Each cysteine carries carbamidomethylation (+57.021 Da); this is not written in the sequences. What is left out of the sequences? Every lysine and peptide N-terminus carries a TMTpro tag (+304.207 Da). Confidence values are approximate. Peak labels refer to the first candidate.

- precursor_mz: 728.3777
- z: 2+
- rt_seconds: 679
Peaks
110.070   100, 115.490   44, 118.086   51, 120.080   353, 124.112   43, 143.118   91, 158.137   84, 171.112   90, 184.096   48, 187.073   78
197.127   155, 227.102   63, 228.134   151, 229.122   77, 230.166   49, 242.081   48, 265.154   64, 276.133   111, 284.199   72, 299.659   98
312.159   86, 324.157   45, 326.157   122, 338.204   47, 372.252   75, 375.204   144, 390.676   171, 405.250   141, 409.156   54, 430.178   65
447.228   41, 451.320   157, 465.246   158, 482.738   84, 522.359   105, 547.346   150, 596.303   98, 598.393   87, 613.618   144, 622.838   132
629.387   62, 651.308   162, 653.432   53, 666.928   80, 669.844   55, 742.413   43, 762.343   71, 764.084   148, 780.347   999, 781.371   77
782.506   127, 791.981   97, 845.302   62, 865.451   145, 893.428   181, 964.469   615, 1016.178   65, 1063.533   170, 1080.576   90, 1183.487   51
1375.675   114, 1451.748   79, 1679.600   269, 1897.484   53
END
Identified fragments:
m/z 118.086: y1+
m/z 265.154: y2+
m/z 465.246: b1+
m/z 651.308: b3+
m/z 780.347: b4+
m/z 893.428: b5+
m/z 964.469: b6+
m/z 1063.533: b7+
m/z 375.204: y3-H2O+
m/z 762.343: b4-H2O+
m/z 120.080: immonium F
Suggested sequence: CGEEIAVQFV [0.99]
PTMs: only the fixed ones | Calculated monoisotopic mass: 1454.7400 Da | Cleavages seen: 8 of 9 | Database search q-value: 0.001 | Observed mass: 1454.741 Da | Specificity: one end was not made by the enzyme

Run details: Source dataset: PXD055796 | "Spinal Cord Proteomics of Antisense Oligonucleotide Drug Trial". The sample material stems from Homo sapiens. Recorded for this sample: run type: fraction series; material: spinal cord tissue; extract: high-pH reversed-phase peptide fraction; fraction: 55. Proteins were subjected to digestion with trypsin. How were the spectra acquired? On Orbitrap Astral, using HCD.